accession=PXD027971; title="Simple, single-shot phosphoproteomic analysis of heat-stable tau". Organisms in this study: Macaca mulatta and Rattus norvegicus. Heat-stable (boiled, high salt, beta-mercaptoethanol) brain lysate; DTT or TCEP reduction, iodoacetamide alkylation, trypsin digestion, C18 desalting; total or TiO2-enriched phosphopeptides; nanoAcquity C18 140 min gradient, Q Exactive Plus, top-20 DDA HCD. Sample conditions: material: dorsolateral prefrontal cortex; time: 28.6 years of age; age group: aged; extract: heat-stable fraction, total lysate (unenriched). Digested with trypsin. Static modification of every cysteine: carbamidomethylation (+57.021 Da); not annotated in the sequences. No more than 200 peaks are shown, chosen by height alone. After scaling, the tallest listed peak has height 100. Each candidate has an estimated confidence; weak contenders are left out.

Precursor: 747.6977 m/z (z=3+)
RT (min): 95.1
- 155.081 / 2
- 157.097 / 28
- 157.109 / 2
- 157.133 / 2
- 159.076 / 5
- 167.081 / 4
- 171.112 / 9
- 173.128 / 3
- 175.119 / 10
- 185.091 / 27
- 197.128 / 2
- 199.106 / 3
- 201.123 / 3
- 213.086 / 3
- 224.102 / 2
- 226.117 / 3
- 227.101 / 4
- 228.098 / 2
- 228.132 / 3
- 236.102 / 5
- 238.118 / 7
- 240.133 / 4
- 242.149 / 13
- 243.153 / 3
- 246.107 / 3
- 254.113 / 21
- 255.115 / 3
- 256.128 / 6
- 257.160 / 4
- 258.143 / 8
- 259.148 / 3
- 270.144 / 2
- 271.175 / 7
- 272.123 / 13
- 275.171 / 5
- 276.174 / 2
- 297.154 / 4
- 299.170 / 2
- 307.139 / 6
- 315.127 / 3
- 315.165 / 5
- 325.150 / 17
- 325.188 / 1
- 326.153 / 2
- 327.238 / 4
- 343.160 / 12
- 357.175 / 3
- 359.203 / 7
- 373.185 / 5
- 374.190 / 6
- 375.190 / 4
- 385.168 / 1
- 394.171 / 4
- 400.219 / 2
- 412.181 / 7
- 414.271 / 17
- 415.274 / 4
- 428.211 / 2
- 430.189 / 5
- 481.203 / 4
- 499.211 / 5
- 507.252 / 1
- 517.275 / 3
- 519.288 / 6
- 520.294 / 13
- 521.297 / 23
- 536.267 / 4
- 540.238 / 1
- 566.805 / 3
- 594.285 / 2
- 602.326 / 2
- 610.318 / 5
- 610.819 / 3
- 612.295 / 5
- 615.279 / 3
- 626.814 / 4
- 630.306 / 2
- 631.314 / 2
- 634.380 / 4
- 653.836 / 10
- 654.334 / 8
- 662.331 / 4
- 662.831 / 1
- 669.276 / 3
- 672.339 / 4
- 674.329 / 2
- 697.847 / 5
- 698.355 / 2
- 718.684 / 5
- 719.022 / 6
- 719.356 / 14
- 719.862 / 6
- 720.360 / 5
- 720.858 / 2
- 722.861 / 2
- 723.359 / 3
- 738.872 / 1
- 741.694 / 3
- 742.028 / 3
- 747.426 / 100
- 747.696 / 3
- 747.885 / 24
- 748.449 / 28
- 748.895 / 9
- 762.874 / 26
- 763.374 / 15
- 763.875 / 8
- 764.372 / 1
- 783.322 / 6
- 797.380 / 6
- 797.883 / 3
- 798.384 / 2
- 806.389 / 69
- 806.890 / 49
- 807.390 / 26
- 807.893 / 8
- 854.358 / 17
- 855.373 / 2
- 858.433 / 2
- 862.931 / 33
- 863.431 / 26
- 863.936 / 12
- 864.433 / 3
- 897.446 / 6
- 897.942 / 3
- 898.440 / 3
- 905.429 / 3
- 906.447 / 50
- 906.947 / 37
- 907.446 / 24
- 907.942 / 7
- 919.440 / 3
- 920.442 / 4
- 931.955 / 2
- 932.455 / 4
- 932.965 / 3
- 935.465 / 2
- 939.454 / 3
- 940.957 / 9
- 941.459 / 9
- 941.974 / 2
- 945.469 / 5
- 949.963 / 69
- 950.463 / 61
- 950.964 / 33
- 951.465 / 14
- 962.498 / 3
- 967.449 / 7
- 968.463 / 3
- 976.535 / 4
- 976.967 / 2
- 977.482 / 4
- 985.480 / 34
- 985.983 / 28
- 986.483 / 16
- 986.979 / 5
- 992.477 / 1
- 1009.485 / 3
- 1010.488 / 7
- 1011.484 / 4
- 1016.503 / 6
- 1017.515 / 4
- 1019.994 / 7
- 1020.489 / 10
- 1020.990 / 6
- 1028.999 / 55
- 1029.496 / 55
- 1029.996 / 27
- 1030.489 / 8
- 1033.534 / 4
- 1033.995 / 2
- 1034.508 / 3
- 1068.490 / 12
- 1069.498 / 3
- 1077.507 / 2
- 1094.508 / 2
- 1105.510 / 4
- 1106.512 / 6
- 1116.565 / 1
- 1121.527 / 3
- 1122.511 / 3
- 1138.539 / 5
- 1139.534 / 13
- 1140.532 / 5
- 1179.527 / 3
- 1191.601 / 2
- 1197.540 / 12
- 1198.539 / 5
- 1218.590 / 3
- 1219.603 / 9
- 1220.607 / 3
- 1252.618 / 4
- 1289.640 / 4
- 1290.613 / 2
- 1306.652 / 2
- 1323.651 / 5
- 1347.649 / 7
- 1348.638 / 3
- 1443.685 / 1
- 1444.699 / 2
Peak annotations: 175.12 = y1 +R | 359.20 = y3 +PS | 962.50 = y9 | 1033.53 = y10 +A | 517.28 = y10^2 | 566.81 = y11^2 +V | 610.32 = y12^2 +S | 653.84 = y13^2 +S | 719.36 = y14^2 +M | 762.87 = y15^2 +S | 806.39 = y16^2 +S | 862.93 = y17^2 +L | 906.45 = y18^2 +S | 949.96 = y19^2 +S | 985.48 = y20^2 +A | 1029.00 = y21^2 +S | 718.68 = y22^3 +P | 185.09 = b2 +SP | 272.12 = b3 +S | 343.16 = b4 +A | 430.19 = b5 +S | 630.31 = b7 +SL | 157.11 = y1-H2O | 672.34 = y6-NH3 | 858.43 = y8-NH3 | 945.47 = y9-NH3 | 1016.50 = y10-NH3 | 1289.64 = y13-NH3 | 797.38 = y16-H2O^2 | 897.45 = y18-H2O^2 | 940.96 = y19-H2O^2 | 976.97 = y20-NH3^2 | 1019.99 = y21-H2O^2 | 1020.49 = y21-NH3^2 | 167.08 = b2-H2O | 254.11 = b3-H2O | 325.15 = b4-H2O | 412.18 = b5-H2O | 499.21 = b6-H2O | 612.30 = b7-H2O | 157.10 = a2 | 315.17 = a4 | 741.69 = precursor-H2O^3 | 747.70 = precursor^3 | 159.08 = int SA | 171.11 = int VA | 173.13 = int SL-CO | 201.12 = int SL | 228.10 = int SAS-H2O | 238.12 = int PSA-H2O | 240.13 = int SVA-H2O | 246.11 = int SAS | 256.13 = int PSA | 258.14 = int SVA | 255.12 = b3-H2O isotope | 259.15 = int SVA isotope | 326.15 = b4-H2O isotope | 610.82 = y12^2 isotope | 654.33 = y13^2 isotope | 719.02 = y22^3 isotope | 719.86 = y14^2 isotope | 720.36 = y14^2 2nd isotope | 720.86 = y14^2 3rd isotope | 742.03 = precursor-H2O^3 isotope | 763.37 = y15^2 isotope | 763.88 = y15^2 2nd isotope | 764.37 = y15^2 3rd isotope | 797.88 = y16-H2O^2 isotope | 798.38 = y16-H2O^2 2nd isotope | 806.89 = y16^2 isotope | 807.39 = y16^2 2nd isotope | 807.89 = y16^2 3rd isotope | 863.43 = y17^2 isotope | 863.94 = y17^2 2nd isotope | 864.43 = y17^2 3rd isotope | 897.94 = y18-H2O^2 isotope | 898.44 = y18-H2O^2 2nd isotope | 906.95 = y18^2 isotope | 907.45 = y18^2 2nd isotope | 907.94 = y18^2 3rd isotope | 941.46 = y19-H2O^2 isotope | 950.46 = y19^2 isotope | 950.96 = y19^2 2nd isotope | 951.47 = y19^2 3rd isotope | 985.98 = y20^2 isotope | 986.48 = y20^2 2nd isotope | 986.98 = y20^2 3rd isotope | 1017.52 = y10-NH3 isotope | 1020.99 = y21-NH3^2 isotope | 1029.50 = y21^2 isotope | 1030.00 = y21^2 2nd isotope | 1030.49 = y21^2 3rd isotope
Best match: SPSASSLSSMSSVASSVSSRPSR
Assignment confidence: confident, 99%
PTMs: none; Theoretical neutral mass: 2240.0703 Da; Error: +0.4 ppm; Matched intensity: 67%; Backbone bonds with an ion: 16 of 22; Precursor neutral mass: 2240.071 Da; Residues whose order the peaks leave open: S15-R20, P21-S22